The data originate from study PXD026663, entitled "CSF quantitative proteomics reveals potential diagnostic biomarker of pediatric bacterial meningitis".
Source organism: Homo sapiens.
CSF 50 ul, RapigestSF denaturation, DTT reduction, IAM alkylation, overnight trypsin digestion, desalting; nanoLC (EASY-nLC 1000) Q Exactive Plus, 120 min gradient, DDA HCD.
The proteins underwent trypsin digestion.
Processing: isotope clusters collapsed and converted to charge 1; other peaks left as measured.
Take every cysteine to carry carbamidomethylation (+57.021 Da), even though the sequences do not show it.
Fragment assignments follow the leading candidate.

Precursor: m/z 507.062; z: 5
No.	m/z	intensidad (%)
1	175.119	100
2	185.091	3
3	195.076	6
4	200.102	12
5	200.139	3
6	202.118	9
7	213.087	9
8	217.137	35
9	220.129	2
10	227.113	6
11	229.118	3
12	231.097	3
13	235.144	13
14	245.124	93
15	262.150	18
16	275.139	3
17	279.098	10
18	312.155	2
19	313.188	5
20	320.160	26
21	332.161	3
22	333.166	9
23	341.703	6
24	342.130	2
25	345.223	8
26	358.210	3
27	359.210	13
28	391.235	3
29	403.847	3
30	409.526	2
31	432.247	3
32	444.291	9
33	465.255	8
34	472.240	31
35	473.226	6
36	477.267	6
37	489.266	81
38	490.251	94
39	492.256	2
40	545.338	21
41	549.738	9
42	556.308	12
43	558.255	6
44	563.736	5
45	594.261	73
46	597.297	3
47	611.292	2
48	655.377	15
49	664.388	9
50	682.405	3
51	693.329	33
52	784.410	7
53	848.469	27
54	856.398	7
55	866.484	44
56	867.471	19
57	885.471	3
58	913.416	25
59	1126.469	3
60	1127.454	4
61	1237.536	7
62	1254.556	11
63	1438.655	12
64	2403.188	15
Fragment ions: none
Best hit: no reliable match
Neutral mass: 2530.274 Da